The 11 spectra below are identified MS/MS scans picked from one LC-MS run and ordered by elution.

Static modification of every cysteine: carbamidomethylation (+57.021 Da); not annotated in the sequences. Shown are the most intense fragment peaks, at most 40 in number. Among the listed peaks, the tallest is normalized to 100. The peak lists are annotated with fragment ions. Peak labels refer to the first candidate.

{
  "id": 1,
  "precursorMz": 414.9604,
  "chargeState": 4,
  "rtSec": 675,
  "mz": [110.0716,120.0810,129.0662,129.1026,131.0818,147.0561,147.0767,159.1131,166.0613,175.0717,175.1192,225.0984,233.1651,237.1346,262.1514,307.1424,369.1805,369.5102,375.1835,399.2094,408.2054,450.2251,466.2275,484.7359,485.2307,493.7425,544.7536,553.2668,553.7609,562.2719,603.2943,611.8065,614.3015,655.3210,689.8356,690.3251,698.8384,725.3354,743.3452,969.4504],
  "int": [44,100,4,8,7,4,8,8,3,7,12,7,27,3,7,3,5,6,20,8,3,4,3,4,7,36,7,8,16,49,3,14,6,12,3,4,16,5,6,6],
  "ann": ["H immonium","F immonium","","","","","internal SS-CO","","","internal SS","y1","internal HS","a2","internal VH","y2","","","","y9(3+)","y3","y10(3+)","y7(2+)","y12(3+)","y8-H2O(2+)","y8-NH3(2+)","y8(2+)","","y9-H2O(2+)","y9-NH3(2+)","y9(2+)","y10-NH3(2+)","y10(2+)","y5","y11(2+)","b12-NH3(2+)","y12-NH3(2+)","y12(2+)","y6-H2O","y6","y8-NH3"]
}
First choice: FISSVHSRESQHSR - 0.99
Molecular formula: C69H109N25O23
Mass error: -0.2 ppm

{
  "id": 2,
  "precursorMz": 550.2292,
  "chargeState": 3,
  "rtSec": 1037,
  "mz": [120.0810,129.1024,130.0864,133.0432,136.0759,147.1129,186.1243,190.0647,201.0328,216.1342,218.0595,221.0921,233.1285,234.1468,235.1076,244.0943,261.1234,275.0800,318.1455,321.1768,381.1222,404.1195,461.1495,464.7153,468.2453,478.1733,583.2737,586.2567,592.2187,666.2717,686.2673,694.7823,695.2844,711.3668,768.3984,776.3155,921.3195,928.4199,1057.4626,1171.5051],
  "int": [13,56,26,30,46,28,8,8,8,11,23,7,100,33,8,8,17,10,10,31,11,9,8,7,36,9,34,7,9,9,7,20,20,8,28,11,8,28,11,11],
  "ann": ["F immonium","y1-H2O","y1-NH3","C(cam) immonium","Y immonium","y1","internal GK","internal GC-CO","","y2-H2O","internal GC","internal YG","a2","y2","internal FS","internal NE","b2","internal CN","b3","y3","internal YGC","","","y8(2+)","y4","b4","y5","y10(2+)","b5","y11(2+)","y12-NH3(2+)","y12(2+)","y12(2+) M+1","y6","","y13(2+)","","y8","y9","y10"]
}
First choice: PYGCNECGKDFSSK - 0.99
Molecular formula: C68H101N19O25S2
Mass error: +0.0 ppm

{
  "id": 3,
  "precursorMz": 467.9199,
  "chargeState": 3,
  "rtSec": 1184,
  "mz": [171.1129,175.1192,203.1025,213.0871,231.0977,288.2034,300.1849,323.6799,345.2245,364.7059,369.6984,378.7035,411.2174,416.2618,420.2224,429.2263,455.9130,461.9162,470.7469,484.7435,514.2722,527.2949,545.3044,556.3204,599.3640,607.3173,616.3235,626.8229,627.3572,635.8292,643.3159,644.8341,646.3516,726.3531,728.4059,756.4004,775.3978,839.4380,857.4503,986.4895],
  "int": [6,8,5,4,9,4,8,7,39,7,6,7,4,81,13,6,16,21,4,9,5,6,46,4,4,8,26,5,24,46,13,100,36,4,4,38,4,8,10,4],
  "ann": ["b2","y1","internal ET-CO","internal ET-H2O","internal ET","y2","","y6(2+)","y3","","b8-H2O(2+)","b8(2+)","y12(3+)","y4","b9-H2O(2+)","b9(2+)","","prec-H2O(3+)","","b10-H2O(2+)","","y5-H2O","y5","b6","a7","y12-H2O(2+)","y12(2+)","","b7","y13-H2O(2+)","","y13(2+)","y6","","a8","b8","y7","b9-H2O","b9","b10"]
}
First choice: LGTRAGAETEAGLR - 0.99
Molecular formula: C57H100N20O21
Mass error: +0.5 ppm

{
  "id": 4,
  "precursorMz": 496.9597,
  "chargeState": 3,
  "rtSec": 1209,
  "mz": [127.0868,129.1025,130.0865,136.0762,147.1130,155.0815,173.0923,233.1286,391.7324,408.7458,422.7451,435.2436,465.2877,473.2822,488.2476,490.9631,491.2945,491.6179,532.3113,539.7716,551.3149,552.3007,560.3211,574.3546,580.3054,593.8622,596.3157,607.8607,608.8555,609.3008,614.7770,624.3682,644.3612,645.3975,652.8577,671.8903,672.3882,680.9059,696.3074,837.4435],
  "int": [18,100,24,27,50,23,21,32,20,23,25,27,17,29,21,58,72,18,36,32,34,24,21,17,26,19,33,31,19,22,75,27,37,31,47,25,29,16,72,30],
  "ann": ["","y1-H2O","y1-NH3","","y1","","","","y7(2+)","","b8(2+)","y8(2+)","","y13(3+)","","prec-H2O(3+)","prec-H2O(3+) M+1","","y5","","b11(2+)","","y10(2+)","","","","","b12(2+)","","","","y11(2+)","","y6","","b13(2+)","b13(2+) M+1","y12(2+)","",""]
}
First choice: AGLKIHSHLSGIQK - 0.99
Molecular formula: C66H113N21O18
Mass error: +0.0 ppm

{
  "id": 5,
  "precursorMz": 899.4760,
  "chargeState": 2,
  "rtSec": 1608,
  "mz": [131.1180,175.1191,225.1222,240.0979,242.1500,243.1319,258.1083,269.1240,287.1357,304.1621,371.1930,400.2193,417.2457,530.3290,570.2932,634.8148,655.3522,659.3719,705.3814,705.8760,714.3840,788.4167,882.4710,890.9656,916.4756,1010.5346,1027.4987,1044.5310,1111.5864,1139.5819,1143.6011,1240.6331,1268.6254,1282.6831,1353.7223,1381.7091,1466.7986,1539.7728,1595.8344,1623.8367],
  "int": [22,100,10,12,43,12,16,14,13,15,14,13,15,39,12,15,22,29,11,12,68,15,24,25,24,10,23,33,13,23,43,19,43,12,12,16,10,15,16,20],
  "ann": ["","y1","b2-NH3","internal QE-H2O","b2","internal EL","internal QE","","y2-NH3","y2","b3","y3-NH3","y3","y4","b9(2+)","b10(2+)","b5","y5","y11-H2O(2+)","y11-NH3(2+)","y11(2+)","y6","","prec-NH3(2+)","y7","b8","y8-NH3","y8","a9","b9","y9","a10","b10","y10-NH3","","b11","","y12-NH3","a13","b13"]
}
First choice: LQEQRVQQEELLER - 0.99
Molecular formula: C75H128N24O27
Mass error: -0.3 ppm

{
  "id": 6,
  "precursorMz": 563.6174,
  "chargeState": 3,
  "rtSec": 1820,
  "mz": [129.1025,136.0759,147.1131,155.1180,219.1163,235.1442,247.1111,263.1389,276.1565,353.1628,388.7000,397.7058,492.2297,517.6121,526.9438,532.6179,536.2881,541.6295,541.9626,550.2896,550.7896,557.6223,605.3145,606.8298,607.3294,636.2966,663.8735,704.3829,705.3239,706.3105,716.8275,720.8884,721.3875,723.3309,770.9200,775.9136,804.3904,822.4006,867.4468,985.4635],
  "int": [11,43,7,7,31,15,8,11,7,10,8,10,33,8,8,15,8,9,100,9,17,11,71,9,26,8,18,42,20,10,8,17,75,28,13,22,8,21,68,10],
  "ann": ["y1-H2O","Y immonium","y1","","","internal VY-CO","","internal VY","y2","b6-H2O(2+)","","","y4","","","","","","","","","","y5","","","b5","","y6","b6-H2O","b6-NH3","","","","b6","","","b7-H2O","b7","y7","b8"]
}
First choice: DTKYQSVYVISEEK - 0.99
Molecular formula: C75H117N17O27
Mass error: -0.1 ppm

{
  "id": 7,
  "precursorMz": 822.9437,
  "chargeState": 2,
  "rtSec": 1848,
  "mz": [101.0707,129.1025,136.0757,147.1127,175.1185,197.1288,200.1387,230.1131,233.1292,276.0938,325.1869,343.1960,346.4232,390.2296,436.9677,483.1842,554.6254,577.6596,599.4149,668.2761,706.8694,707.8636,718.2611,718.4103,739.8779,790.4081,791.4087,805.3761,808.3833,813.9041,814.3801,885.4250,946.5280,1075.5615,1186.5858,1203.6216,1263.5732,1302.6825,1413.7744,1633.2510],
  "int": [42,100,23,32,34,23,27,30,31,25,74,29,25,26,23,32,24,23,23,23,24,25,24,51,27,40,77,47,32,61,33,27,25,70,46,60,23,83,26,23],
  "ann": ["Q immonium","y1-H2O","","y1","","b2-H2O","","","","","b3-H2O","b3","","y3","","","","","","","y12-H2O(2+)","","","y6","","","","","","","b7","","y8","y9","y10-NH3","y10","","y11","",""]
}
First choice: ITQVQEDITNLKDK - 0.99
Molecular formula: C70H121N19O26
Mass error: -0.1 ppm

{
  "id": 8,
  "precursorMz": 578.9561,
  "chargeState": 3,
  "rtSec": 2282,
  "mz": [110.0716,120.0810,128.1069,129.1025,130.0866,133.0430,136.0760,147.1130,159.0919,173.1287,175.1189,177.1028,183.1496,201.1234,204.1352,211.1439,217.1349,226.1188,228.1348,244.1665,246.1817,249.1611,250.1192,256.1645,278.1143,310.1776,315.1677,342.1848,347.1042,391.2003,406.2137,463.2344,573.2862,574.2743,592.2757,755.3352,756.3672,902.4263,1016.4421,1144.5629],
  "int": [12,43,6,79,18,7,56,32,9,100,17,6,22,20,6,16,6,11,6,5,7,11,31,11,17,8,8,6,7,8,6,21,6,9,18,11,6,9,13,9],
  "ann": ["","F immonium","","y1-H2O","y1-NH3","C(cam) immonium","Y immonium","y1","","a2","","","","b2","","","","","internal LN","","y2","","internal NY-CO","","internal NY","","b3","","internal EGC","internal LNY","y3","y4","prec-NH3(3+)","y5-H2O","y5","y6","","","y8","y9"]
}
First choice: SLNYIKNFYEGCVK - 0.99
Molecular formula: C79H119N19O23S
Mass error: +1.0 ppm

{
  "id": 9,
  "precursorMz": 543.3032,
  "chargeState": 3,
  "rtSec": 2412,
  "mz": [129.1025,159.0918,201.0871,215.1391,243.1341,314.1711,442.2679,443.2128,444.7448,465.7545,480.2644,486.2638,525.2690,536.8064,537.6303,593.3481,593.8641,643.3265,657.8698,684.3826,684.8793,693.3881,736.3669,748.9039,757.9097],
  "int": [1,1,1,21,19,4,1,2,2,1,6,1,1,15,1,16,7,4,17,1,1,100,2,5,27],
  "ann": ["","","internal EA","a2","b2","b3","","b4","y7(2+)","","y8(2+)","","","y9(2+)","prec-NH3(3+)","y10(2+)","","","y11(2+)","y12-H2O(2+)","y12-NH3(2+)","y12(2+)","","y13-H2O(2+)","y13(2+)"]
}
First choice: LEAEILALQMQRGR - 0.99
Molecular formula: C69H122N22O21S
Mass error: +0.1 ppm

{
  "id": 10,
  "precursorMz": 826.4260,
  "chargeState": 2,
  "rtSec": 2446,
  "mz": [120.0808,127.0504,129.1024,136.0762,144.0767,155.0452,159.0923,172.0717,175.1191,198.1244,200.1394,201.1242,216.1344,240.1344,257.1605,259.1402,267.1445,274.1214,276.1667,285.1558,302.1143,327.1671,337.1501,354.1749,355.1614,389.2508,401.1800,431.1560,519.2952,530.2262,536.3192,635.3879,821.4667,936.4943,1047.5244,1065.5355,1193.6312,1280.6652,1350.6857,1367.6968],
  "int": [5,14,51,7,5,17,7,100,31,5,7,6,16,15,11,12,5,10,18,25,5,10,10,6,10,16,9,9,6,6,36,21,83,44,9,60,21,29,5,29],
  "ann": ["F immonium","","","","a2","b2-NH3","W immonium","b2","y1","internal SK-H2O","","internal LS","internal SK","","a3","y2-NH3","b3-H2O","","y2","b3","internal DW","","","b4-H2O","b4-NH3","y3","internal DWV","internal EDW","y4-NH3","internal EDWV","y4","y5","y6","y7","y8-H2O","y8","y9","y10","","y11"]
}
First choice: GNLSSKEDWVFLTR - 0.99
Molecular formula: C74H114N20O23
Mass error: +0.5 ppm

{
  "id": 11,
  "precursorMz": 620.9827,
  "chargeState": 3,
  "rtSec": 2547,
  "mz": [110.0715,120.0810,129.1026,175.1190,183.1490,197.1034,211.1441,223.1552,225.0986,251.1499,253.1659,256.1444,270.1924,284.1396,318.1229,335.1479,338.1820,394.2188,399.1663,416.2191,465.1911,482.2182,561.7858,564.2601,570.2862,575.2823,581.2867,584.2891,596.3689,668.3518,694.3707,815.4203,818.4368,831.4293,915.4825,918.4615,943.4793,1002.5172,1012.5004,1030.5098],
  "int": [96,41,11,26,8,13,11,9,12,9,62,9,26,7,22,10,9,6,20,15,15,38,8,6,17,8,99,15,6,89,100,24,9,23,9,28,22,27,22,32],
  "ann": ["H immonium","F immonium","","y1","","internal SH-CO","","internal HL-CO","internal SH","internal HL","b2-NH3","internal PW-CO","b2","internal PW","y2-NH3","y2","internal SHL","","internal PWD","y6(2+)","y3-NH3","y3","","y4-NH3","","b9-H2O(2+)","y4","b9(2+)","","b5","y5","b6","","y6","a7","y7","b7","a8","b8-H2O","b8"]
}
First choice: LRPWDFQSHLVFCR - 0.99
Molecular formula: C86H125N25O20S
Mass error: +0.5 ppm

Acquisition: Spectra were acquired by HCD fragmentation. The peptides are synthetic standards.